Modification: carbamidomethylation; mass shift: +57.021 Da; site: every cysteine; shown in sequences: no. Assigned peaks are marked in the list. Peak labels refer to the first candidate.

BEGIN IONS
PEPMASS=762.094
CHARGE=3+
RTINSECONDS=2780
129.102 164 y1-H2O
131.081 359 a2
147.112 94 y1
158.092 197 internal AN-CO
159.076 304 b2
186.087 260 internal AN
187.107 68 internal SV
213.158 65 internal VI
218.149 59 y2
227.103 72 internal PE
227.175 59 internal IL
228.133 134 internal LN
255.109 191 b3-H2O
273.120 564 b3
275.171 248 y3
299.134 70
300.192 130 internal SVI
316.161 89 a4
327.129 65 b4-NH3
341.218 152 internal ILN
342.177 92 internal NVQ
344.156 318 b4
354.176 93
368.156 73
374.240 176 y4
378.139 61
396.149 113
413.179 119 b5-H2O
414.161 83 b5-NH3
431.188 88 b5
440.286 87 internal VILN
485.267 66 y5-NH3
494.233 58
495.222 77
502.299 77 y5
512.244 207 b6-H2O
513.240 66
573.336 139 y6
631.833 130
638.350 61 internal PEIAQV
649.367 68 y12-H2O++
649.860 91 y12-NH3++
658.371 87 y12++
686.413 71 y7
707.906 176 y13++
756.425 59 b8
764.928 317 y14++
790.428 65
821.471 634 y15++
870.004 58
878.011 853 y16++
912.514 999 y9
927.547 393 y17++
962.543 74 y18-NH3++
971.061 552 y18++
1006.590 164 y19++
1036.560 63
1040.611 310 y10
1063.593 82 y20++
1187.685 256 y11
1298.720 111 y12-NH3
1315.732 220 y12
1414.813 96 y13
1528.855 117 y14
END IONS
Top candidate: SANASVILNVQFKPEIAQVGAK, probability 99%
Modified residues: none; Calculated mass: 2283.2587 Da; Matched intensity: 92%; Bonds covered: 19 of 21; Observed mass: 2283.260 Da; Residues whose order the peaks leave open: S1-A2, P14-E15

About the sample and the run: Experimental condition: run type: standard. Fragmentation by HCD. No biological sample was used; the peptides were synthesised.